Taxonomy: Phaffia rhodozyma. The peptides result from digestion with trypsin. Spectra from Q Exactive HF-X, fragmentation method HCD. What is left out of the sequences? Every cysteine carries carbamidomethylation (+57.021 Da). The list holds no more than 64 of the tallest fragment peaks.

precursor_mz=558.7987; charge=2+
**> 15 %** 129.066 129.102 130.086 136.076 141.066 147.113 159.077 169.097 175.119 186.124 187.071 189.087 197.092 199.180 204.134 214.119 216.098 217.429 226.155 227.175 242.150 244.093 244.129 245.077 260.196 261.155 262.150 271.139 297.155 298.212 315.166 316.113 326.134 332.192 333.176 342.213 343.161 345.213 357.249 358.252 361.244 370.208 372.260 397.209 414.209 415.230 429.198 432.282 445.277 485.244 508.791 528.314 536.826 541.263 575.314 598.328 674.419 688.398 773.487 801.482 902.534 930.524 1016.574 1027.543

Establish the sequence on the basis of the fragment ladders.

Neutral mass 1115.583 Da (precursor m/z 558.7987, 2+).

In the y series, reading runs from the C-terminus and begins at water plus a proton (19.018):
y1 147.113: +128.095 = K
y2 204.134: +57.021 = G
y3 333.176: +129.042 = E
y 575.314: +242.138 = a gap that may be E + L/I, or K + N (this step gives no order)
y 688.398: +113.084 = L/I
y 801.482: +113.084 = L/I
y 930.524: +129.042 = E
Going from the last y ion to the whole peptide (MH+): 186.07 = a gap that may be W, or A + D, or E + G (this step gives no order)

Start at 1.007 (a proton) and follow the b series from the N-terminus:
b 187.071: +186.064 = a gap that may be W, or A + D, or E + G (this step gives no order)
b 316.113: +129.042 = E
b 429.198: +113.085 = L/I

These steps get as far as [186.064 Da]ELL[242.138 Da]EGK, leaving the gaps open. Any L could be I.

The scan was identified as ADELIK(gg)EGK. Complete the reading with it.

186.064: AD, 186.064 by calculation
242.138: K(gg), 242.138 by calculation
The peptide's calculated mass is 1115.582 Da.

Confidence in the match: 0.99
What each peak is:
* 147.113 = y1
* 204.134 = y2
* 333.176 = y3
* 575.314 = y4
* 688.398 = y5
* 801.482 = y6
* 930.524 = y7
* 187.071 = b2
* 316.113 = b3
* 429.198 = b4
* 129.102 = y1-H2O
* 130.086 = y1-NH3
* 186.124 = y2-H2O
* 315.166 = y3-H2O
* 1027.543 = y8-H2O
* 159.077 = a2